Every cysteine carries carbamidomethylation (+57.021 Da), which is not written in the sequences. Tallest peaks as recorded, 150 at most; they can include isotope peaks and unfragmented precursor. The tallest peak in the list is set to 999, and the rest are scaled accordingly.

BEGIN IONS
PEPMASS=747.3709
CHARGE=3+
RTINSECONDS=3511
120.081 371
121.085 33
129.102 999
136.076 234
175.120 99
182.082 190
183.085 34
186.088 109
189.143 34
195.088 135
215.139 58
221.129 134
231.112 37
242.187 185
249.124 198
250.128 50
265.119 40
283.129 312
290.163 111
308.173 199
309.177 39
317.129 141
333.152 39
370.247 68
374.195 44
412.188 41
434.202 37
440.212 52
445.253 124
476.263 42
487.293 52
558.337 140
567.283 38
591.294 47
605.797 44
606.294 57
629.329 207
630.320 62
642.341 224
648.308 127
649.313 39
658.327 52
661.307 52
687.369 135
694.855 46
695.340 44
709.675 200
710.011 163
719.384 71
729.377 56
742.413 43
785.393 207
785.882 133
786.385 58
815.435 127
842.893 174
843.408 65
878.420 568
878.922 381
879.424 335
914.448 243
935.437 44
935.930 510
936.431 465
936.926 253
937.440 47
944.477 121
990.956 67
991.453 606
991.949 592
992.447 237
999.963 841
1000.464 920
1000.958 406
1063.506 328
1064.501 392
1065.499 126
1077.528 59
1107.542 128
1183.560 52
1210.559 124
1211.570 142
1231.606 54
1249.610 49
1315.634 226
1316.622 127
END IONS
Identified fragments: y1 +R 175.120 | y4 +AQA 445.253 | y5 +L 558.337 | y6 +E 687.369 | y7 +Q 815.435 | y8 +E 944.477 | y9 +Y 1107.542 | y11 +AA 1249.610 | y15++ 842.893 | y16++ +A 878.420 | y17++ +D 935.930 | y18++ +Q 999.963 | y19+++ +K 709.675 | b2 +LK 242.187 | b3 +Q 370.247 | b11++ 567.283 | y11-H2O 1231.606 | y18-H2O++ 990.956 | y18-NH3++ 991.453 | imm. Y 136.076 | y19+++ M+1 710.011 | y16++ M+1 878.922 | y16++ M+2 879.424 | y17++ M+1 936.431 | y17++ M+2 936.926 | y18-NH3++ M+1 991.949 | y18-NH3++ M+2 992.447 | y18++ M+1 1000.464 | y18++ M+2 1000.958
Suggested sequence: LKQDADNAIAAYEQELAQAR, carrying a sodium ion in place of a proton (+21.982 Da) at an undetermined site
Confidence in the match: high
Other candidates: none in contention
Organism: Brucella abortus
Precursor neutral mass: 2239.091 Da

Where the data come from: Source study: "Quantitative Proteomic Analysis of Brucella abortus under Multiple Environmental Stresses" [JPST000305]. Source species: Brucella abortus. The sample: strain: 104-M; material: cells. Digestion protease: trypsin. Mass spectrometer: Q Exactive.